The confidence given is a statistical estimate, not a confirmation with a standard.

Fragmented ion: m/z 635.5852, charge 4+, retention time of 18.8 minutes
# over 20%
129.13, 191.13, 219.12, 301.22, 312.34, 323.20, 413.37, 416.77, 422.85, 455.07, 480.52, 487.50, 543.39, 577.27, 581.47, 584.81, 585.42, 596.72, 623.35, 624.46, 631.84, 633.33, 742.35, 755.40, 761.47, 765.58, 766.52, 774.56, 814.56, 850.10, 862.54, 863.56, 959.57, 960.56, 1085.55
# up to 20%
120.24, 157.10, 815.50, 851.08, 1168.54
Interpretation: FAPPAESGSPSKETPPPPAAPPKPGK
Conf.: 90%
Modified residues: none; Chemical formula: C116H179N29O35; Theoretical neutral mass: 2538.3118 Da; Error: -0.1 ppm; Backbone bonds with an ion: 8 of 25; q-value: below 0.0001; Protein match: Ras association (RalGDS/AF-6) and pleckstrin homology domains 1 (Raph1, F2Z3U3); Protein positions: 1019-1044; Protein's organism: Mus musculus; Order taken from the database: F1-A2, A5-P16, P21-K23, G25-K26
Peak identities: imm. F = 120.24 | y(1)-18 = 129.13 | a(2) = 191.13 | b(2) = 219.12 | y(3) = 301.22 | y(6)^2+ = 312.34 | b(4) = 413.37 | y(10)^2+ = 480.52 | y(6) = 623.35 | b(15)^2+ or y(23)^3+ = 742.35 | y(8) = 765.58 | y(24)^3+ = 774.56 | y(9) = 862.54 | y(9) M+1 = 863.56 | y(10) = 959.57 | y(10) M+1 = 960.56 | b(24)^2+ = 1168.54

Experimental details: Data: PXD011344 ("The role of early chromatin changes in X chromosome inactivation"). organism=Mus musculus. Sample details: strain: TX1072 female embryonic stem cell line or derived clone; material: embryonic stem cell nuclear extract; extract: anti-FLAG immunoprecipitation, on-bead digest. Digestion of the proteins employed trypsin. How were the spectra acquired? On Orbitrap Fusion, using HCD. Fragment masses are of low resolution, good to about 0.5 m/z.